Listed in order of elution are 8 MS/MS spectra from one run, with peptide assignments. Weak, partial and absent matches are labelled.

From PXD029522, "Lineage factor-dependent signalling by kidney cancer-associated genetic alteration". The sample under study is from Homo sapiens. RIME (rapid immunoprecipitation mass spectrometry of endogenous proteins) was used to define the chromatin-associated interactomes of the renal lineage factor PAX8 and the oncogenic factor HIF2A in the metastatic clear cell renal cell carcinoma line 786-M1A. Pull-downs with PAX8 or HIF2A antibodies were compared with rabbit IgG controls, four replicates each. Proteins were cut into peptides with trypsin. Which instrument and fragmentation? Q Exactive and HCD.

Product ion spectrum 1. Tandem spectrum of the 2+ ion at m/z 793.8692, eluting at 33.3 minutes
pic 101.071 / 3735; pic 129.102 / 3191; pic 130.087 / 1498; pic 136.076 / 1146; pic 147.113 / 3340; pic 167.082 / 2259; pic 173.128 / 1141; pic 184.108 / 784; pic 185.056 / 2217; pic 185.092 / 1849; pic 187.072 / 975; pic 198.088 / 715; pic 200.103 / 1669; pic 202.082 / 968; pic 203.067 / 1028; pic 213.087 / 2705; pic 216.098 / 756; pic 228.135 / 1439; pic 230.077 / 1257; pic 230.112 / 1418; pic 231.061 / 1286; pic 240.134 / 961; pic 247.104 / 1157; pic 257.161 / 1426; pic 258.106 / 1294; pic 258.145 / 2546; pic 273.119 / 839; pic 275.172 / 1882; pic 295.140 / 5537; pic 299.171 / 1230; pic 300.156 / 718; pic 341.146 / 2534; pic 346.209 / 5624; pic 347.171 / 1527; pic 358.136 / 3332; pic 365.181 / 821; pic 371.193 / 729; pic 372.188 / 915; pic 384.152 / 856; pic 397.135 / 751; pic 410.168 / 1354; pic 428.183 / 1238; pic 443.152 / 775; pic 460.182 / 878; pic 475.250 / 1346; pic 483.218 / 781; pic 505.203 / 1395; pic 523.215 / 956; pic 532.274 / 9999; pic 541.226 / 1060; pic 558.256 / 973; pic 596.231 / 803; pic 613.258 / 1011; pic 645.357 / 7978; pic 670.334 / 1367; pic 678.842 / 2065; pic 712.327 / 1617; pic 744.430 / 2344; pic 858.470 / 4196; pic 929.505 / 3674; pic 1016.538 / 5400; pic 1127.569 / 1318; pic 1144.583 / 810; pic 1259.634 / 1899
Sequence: DDPS(+27.99)QSANVLGEAQK 0.90
Elemental formula: C64H103N19O28
Calculated mass: 1585.7220 Da
Intensity explained: 66%
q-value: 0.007
From protein: Immunoglobulin G-binding protein A (spa, P38507)
Species: Staphylococcus aureus
Assignments:
101.071: immonium Q
129.102: y1-H2O
130.087: y1-NH3
147.113: y1
185.092: DP-CO internal
187.072: GE internal
198.088: QS-H2O internal
200.103: AQ internal
203.067: a2
213.087: DP internal
216.098: QS internal
231.061: b2
257.161: y2-H2O
258.145: y2-NH3
273.119: SAN internal
275.172: y2
300.156: LGE internal
341.146: PS(+27.99)Q internal
346.209: y3
371.193: LGEA internal
372.188: SANV internal
475.250: y4
532.274: y5
613.258: PS(+27.99)QSAN internal
645.357: y6
670.334: y13-NH3(2+)
678.842: y13(2+)
744.430: y7
858.470: y8
929.505: y9
1016.538: y10
1127.569: y11-NH3
1259.634: y12

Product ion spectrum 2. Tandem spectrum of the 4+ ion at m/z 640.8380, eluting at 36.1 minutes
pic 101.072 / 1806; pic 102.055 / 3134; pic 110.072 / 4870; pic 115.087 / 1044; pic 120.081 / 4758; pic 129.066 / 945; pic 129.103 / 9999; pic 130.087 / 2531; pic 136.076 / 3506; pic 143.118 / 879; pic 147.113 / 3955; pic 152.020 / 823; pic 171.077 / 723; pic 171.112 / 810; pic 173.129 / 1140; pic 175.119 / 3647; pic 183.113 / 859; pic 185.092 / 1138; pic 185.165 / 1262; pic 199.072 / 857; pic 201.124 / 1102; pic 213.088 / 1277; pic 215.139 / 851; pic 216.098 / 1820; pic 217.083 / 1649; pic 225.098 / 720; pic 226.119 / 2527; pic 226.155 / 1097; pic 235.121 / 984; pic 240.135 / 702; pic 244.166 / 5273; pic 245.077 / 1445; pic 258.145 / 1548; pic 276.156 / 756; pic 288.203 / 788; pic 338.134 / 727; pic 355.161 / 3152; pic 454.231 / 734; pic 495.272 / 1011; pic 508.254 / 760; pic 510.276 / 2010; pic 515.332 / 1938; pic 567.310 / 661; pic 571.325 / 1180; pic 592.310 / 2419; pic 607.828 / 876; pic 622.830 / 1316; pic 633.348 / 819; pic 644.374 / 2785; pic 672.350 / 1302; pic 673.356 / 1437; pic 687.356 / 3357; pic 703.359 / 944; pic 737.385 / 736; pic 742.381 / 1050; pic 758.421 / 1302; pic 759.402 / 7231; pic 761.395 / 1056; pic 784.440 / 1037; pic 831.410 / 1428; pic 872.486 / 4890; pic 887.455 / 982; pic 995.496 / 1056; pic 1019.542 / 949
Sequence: VEKAPQETYADIGGLDNQIQEIK isolated at M+1 0.55
Assignments:
101.072: immonium Q
102.055: immonium E
129.103: y1-H2O
130.087: y1-NH3
136.076: immonium Y
147.113: y1
201.124: a2
607.828: y11(2+)
872.486: y7

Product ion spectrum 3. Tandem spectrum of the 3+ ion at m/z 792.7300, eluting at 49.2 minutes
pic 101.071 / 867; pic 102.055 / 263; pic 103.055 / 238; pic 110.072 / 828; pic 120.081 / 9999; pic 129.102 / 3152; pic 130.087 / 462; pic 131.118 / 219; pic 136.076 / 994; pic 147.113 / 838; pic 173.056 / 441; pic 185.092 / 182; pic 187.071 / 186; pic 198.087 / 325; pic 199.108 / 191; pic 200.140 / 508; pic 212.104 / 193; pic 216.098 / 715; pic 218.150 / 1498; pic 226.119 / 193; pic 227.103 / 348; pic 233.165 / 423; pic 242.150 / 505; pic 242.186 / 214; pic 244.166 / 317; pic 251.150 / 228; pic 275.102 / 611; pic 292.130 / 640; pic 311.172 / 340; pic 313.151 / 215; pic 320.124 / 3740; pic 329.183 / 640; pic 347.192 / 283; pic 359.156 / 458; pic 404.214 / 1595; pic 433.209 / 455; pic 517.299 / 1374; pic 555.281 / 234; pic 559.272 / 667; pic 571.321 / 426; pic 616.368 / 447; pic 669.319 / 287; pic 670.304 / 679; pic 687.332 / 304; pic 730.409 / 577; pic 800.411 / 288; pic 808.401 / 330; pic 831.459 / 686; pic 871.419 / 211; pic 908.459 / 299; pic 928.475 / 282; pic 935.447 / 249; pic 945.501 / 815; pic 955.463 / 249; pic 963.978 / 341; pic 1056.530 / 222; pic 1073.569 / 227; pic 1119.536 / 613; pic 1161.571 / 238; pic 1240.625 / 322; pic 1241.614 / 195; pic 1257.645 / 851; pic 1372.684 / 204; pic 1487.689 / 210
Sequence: NGFIQSLKDDPSQS(+27.99)TNVLGEAK 0.40
Assignments:
101.071: immonium Q
102.055: immonium E
120.081: immonium F
129.102: y1-H2O
130.087: y1-NH3
147.113: y1
185.092: PS internal
187.071: GE internal
198.087: QS-H2O internal
200.140: y2-H2O
216.098: QS internal
218.150: y2
242.150: IQ internal
242.186: LK internal
313.151: PSQ internal
329.183: y3-H2O
347.192: y3
359.156: KDD internal
404.214: y4
517.299: y5
616.368: y6
687.332: y13(2+)
730.409: y7
831.459: y8
928.475: y9-H2O
963.978: y18-H2O(2+)
1056.530: y10-H2O
1161.571: y11
1240.625: y12-H2O

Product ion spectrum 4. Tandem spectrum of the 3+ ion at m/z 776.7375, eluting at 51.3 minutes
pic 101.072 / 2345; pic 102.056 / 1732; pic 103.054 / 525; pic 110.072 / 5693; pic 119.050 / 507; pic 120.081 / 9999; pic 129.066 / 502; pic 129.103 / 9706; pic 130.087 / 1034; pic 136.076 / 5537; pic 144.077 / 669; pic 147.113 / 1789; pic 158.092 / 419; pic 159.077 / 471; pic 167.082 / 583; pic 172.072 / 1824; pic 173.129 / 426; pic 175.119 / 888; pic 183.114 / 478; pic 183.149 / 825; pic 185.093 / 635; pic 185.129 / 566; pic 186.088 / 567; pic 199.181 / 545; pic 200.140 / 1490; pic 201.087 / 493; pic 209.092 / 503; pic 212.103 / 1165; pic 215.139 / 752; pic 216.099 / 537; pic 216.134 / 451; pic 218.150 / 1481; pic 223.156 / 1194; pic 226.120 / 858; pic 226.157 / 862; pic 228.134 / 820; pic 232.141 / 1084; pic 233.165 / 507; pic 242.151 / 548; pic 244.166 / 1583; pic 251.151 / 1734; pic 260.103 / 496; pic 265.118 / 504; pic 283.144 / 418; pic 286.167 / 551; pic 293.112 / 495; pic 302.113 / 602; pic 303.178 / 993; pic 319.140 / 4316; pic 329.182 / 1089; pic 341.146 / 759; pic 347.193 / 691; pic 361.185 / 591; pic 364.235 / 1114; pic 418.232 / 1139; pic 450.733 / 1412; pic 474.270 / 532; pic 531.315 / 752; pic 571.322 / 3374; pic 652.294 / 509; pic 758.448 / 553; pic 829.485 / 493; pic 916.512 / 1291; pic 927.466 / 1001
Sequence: NGFIQSLKD(-18.01)DPSQSANLLAEAK 0.10 / NGFIQSLKDD(-18.01)PSQSANLLAEAK 0.10 / NGFIQS(-18.01)LKDDPSQSANLLAEAK 0.10 / NGFIQSLKDDPS(-18.01)QSANLLAEAK 0.05
Positional isomers that this scan does not fully resolve.
Assignments, taking the likeliest candidate:
101.072: immonium Q
102.056: immonium E
120.081: immonium F
129.103: y1-H2O
130.087: y1-NH3
144.077: a2
147.113: y1
172.072: b2
200.140: y2-H2O
218.150: y2
302.113: b3-NH3
319.140: b3
329.182: y3-H2O
341.146: KD(-18.01)D internal
347.193: y3
418.232: y4
531.315: y5
758.448: y7
829.485: y8
916.512: y9

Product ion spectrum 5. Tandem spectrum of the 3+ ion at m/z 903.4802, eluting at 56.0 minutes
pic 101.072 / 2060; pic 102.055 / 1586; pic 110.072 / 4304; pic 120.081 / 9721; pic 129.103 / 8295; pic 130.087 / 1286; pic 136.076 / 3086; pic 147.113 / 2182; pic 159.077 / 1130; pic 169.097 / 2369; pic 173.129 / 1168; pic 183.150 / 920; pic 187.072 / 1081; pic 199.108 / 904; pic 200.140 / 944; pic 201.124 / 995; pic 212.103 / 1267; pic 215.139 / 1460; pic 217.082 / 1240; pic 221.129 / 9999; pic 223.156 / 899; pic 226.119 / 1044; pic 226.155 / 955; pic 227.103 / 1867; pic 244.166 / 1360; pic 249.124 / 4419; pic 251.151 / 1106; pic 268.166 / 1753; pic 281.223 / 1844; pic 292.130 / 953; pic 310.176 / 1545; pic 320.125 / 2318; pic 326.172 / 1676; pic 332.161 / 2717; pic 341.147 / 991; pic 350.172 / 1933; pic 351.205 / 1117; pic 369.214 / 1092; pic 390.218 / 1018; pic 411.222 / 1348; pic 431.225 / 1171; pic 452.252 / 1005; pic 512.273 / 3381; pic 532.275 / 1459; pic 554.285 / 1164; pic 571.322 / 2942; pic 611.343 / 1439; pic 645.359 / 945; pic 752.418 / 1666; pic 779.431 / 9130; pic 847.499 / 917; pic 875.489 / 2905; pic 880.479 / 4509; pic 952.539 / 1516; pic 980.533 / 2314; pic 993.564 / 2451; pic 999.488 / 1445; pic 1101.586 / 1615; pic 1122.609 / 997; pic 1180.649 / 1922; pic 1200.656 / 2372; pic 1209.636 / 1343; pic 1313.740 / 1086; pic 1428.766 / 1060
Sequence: no peptide assigned

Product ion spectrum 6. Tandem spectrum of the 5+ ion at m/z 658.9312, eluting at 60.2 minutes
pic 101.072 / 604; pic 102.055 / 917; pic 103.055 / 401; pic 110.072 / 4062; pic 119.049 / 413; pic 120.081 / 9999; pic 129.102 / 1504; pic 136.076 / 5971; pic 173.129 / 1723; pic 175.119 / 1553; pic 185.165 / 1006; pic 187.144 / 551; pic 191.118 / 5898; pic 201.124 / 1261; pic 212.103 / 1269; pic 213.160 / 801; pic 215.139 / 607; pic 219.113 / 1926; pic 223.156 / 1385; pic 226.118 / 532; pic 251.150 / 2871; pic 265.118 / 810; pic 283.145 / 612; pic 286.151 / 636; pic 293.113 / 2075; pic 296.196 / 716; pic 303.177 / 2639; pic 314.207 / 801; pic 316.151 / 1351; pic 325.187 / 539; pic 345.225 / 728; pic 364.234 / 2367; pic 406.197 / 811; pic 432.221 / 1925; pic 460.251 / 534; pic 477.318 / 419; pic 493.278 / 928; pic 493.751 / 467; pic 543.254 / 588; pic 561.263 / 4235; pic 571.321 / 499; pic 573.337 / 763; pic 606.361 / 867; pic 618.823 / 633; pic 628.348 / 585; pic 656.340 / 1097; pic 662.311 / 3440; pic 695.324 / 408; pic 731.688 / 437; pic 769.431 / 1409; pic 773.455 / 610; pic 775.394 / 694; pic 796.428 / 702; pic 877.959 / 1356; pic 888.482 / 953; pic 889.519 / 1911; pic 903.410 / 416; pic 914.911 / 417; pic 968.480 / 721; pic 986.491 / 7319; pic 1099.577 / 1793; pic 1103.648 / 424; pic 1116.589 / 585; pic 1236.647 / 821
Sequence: ADNKFNKEQQN(+0.98)AFYEILHLPNLTEEQR 0.35 / ADN(+0.98)KFNKEQQNAFYEILHLPNLTEEQR 0.25 / ADNKFN(+0.98)KEQQNAFYEILHLPNLTEEQR 0.25 / ADNKFNKEQQ(+0.98)NAFYEILHLPNLTEEQR 0.05
Positional isomers that this scan does not fully resolve.
From protein: Immunoglobulin G-binding protein A (spa, P38507)
Species: Staphylococcus aureus
Assignments, taking the likeliest candidate:
101.072: immonium Q
102.055: immonium E
110.072: immonium H
120.081: immonium F
136.076: immonium Y
175.119: y1
187.144: LT-CO internal
191.118: AF-CO internal
212.103: PN internal
215.139: LT internal
219.113: AF internal
223.156: LH-CO internal
251.150: LH internal
265.118: YE-CO internal
286.151: y2-NH3
293.113: YE internal
303.177: y2
325.187: LPN internal
364.234: ILH internal
406.197: YEI internal
432.221: y3
477.318: ILHL internal
493.278: EILH internal
493.751: y8(2+)
543.254: y4-H2O
561.263: y4
618.823: y10(2+)
662.311: y5
695.324: b12(2+)
775.394: y6
796.428: y13(2+)
877.959: y14(2+)
914.911: b15(2+)
968.480: y8-H2O
986.491: y8
1099.577: y9

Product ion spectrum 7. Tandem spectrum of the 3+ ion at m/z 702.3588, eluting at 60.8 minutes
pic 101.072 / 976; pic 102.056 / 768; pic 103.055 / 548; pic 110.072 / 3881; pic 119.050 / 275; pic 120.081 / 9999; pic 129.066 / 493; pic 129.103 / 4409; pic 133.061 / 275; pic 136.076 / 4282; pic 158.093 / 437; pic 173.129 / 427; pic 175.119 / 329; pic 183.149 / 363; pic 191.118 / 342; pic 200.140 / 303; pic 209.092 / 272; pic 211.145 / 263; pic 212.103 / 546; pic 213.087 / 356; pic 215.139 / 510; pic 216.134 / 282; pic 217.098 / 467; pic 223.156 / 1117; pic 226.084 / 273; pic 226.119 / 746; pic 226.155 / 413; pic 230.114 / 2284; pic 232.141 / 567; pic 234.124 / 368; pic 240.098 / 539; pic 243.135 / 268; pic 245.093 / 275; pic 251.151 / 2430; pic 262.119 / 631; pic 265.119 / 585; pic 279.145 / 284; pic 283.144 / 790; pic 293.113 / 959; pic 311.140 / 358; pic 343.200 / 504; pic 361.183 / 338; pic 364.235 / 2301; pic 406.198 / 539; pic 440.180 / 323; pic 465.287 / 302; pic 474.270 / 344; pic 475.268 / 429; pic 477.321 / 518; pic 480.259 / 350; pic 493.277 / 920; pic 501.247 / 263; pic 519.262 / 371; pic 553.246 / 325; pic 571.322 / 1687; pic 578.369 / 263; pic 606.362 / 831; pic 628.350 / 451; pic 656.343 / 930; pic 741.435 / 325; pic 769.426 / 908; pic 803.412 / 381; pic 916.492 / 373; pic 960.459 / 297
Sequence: FNKEQQNAFYEILHLPN 0.75
Assignments:
101.072: immonium Q
102.056: immonium E
110.072: immonium H
120.081: immonium F
133.061: y1
136.076: immonium Y
183.149: LP-CO internal
211.145: LP internal
212.103: y2-H2O
213.087: y2-NH3
215.139: EI-CO internal
223.156: LH-CO internal
230.114: y2
234.124: a2
243.135: EI internal
245.093: b2-NH3
251.151: LH internal
262.119: b2
265.119: YE-CO internal
283.144: FY-CO internal
293.113: YE internal
311.140: FY internal
343.200: y3
364.235: ILH internal
406.198: YEI internal
477.321: ILHL internal
480.259: y4
493.277: EILH internal
501.247: b4-H2O
519.262: b4
960.459: b8

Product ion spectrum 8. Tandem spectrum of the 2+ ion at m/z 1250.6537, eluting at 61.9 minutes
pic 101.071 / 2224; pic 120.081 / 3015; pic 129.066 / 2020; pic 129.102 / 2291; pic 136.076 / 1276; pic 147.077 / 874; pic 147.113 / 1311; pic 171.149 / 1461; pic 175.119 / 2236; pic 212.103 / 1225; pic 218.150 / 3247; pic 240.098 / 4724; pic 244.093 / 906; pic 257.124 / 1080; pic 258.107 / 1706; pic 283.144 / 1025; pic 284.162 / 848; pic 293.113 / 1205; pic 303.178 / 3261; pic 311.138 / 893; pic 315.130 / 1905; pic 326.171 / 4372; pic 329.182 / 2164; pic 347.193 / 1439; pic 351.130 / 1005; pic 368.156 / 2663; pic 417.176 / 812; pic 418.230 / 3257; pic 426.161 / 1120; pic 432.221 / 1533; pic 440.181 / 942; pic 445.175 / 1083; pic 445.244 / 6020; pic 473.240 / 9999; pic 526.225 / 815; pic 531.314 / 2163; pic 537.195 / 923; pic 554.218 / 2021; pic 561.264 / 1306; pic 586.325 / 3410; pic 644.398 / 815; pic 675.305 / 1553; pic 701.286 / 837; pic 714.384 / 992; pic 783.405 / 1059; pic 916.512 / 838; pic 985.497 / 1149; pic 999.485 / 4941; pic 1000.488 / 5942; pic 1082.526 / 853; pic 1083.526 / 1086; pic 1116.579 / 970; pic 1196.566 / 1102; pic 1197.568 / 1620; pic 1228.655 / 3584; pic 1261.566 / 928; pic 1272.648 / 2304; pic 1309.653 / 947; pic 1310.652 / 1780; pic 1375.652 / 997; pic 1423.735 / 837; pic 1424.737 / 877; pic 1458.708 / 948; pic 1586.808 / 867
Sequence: QENEGGEKAALESQVRELLAEAK isolated at M+1 0.85
Elemental formula: C104H175N31O40
Calculated mass: 2498.2613 Da
Intensity explained: 21%
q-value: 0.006
From protein: Cytospin-B (SPECC1, Q5M775)
Species: Homo sapiens
Assignments:
101.071: a1
129.102: y1-H2O
147.113: y1
218.150: y2
240.098: b2-H2O
258.107: b2
329.182: y3-H2O
347.193: y3
418.230: y4
531.314: y5
644.398: y6